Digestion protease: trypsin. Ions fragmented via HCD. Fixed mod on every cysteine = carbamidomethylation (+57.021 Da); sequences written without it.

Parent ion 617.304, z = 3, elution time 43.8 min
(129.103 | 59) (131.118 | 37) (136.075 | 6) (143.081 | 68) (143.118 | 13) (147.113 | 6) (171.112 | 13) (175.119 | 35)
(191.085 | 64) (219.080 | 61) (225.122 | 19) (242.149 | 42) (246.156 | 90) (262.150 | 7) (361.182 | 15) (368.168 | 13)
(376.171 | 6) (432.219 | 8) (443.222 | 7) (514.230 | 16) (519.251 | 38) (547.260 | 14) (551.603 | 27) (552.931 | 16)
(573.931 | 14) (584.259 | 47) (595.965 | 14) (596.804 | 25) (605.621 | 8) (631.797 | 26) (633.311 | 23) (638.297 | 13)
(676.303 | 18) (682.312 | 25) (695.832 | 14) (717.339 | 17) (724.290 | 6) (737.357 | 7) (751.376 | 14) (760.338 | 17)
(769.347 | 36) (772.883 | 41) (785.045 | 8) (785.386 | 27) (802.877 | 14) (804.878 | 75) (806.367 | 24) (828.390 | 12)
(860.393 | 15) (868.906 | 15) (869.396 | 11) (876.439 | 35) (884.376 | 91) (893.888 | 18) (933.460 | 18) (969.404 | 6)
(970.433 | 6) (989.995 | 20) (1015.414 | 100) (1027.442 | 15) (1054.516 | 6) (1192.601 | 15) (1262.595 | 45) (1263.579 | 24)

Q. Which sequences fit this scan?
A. IQAM[Oxidation]KPMTKEEWDAR
Confidence in the match: very high

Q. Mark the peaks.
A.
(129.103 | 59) [n/a] (131.118 | 37) [n/a] (136.075 | 6) [n/a] (143.081 | 68) [n/a] (143.118 | 13) [n/a] (147.113 | 6) [n/a] (171.112 | 13) [n/a] (175.119 | 35) [y1]
(191.085 | 64) [n/a] (219.080 | 61) [n/a] (225.122 | 19) [b2-NH3] (242.149 | 42) [b2] (246.156 | 90) [y2] (262.150 | 7) [n/a] (361.182 | 15) [y3] (368.168 | 13) [n/a]
(376.171 | 6) [n/a] (432.219 | 8) [n/a] (443.222 | 7) [n/a] (514.230 | 16) [n/a] (519.251 | 38) [n/a] (547.260 | 14) [y4] (551.603 | 27) [n/a] (552.931 | 16) [n/a]
(573.931 | 14) [n/a] (584.259 | 47) [n/a] (595.965 | 14) [p-CH4SO³⁺] (596.804 | 25) [n/a] (605.621 | 8) [n/a] (631.797 | 26) [y10²⁺] (633.311 | 23) [n/a] (638.297 | 13) [n/a]
(676.303 | 18) [y5] (682.312 | 25) [n/a] (695.832 | 14) [n/a] (717.339 | 17) [n/a] (724.290 | 6) [n/a] (737.357 | 7) [n/a] (751.376 | 14) [n/a] (760.338 | 17) [n/a]
(769.347 | 36) [n/a] (772.883 | 41) [y13-CH4SO²⁺] (785.045 | 8) [n/a] (785.386 | 27) [n/a] (802.877 | 14) [b13²⁺] (804.878 | 75) [y13²⁺] (806.367 | 24) [n/a] (828.390 | 12) [n/a]
(860.393 | 15) [y14-NH3²⁺] (868.906 | 15) [y14²⁺] (869.396 | 11) [n/a] (876.439 | 35) [n/a] (884.376 | 91) [n/a] (893.888 | 18) [n/a] (933.460 | 18) [n/a] (969.404 | 6) [n/a]
(970.433 | 6) [n/a] (989.995 | 20) [n/a] (1015.414 | 100) [n/a] (1027.442 | 15) [n/a] (1054.516 | 6) [n/a] (1192.601 | 15) [n/a] (1262.595 | 45) [n/a] (1263.579 | 24) [n/a]

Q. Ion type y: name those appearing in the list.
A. y1, y2, y3, y4, y5, y10, y13 and y14.

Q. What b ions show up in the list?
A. b2 and b13.